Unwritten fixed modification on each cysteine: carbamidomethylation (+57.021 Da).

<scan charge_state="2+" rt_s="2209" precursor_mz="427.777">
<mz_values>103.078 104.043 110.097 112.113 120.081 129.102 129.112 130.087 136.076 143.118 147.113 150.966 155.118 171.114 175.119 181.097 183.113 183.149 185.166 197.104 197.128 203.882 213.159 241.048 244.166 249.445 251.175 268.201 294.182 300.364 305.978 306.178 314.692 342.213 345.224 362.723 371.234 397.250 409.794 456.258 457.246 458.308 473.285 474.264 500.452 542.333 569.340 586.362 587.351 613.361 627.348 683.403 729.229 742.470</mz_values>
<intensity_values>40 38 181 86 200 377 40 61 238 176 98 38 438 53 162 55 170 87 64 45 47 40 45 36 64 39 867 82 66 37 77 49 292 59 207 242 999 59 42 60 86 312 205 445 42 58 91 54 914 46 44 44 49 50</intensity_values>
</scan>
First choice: [Delta:H(2)C(2)]-KLELVAR
Assignment confidence: 75%
Alternative assignments: anything else, 25%
Interpreted peaks:
  175.12 y1
  345.22 y3
  458.31 y4
  587.35 y5
  294.18 y5^2
  155.12 b1
  268.20 b2
  569.34 y5-H2O
  683.40 y6-NH3
  251.18 b2-NH3
  129.11 immonium R

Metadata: Sample organism: Homo sapiens. Experimental condition: run type: fraction series; material: kidney cortex biopsy, pooled; fraction: gel slice 18. Proteolysis: trypsin. MS used: Q Exactive HF.